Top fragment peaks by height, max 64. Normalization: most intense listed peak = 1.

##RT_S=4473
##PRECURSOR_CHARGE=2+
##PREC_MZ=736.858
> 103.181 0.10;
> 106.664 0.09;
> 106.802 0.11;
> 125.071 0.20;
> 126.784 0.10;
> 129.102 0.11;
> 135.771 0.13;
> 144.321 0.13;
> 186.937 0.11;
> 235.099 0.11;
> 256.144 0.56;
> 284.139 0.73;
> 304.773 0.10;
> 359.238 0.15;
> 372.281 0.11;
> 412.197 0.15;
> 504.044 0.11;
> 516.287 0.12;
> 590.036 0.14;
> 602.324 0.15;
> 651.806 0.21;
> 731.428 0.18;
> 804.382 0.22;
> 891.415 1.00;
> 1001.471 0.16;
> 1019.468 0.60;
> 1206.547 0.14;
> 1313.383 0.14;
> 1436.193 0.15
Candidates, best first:
  GLPWQSSDQDIAR (99%)
Modifications: none | Bonds covered: 6 of 12 | Precursor neutral mass: 1471.701 Da
Matched peaks:
* 359.238 = y(3) +IAR
* 602.324 = y(5) +QD
* 804.382 = y(7) +SD
* 891.415 = y(8) +S
* 1019.468 = y(9) +Q
* 651.806 = y(11)++ +PW
* 1001.471 = y(9)-H2O
* 412.197 = int PWQ

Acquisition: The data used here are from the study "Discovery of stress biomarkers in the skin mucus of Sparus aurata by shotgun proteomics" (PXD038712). Biological source: Sparus aurata. The sample: material: skin mucus; treatment: hypoxia. Peptides were generated by digestion with trypsin. Instrument of acquisition: Q Exactive.